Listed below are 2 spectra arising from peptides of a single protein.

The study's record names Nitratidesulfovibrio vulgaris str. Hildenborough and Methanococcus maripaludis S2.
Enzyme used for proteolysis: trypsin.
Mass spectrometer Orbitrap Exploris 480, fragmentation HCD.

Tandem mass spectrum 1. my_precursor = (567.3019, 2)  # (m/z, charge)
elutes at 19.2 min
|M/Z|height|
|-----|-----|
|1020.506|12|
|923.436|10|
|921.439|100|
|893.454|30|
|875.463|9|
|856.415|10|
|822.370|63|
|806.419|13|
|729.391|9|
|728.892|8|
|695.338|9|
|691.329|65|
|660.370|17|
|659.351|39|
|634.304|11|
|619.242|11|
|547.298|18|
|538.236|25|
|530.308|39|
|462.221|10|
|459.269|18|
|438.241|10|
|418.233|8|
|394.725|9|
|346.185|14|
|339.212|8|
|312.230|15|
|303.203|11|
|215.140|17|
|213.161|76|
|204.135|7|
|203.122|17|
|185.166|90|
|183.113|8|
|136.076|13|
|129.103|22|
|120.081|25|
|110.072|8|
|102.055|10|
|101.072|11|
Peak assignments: y2 at 204.135; y3 at 303.203; y4 at 418.233; y6 at 634.304; y7 at 691.329; y8 at 822.370; y9 at 921.439; y10 at 1020.506; b2 at 213.161; b3 at 312.230; y1-18 at 129.103; a2 at 185.166; imm(E) at 102.055
Proposed sequence: IVVMGSEDVGK
Est. probability: 0.99
Alternative assignments: n/a
Probably co-isolated: ELKGHLQSFEAINGR (3+, m/z 566.97): y3 at 346.185; y4 at 459.269; y5 at 530.308; y6 at 659.351; y7 at 806.419; y8 at 893.454

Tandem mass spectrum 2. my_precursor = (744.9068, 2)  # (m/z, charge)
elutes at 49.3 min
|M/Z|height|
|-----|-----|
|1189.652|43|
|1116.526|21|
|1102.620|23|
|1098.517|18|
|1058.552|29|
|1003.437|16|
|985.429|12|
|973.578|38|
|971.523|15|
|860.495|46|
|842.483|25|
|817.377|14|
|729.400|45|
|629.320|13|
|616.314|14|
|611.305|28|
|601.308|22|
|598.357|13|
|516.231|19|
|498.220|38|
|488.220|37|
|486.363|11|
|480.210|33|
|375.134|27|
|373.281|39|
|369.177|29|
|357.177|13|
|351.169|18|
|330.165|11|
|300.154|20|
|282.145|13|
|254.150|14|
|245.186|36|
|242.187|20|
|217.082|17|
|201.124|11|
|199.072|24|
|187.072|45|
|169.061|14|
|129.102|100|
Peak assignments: y2 at 245.186; y3 at 373.281; y4 at 486.363; y7 at 860.495; y8 at 973.578; y9 at 1102.620; y10 at 1189.652; b2 at 187.072; b3 at 300.154; b5 at 516.231; b6 at 629.320; b9 at 1003.437; b10 at 1116.526; y7-18 at 842.483; b2-18 at 169.061; b3-18 at 282.145; b4-18 at 369.177; b5-18 at 498.220; b6-18 at 611.305; b9-18 at 985.429; b10-18 at 1098.517; SE-18 internal at 199.072; LS internal at 201.124; SE internal at 217.082; LK internal at 242.187; LSE internal at 330.165; DQL internal at 357.177; MDQ internal at 375.134; IMDQ internal at 488.220
Proposed sequence: EGLSEIMDQLKII
Est. probability: 0.99
Alternative assignments: n/a

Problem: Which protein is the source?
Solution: Putative GTPase (MMP1715, Q6LWJ4, Methanococcus maripaludis).

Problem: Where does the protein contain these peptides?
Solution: IVVMGSEDVGK (7-17), EGLSEIMDQLKII (145-157).

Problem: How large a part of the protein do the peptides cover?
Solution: 15% of the sequence (24 out of 157 residues).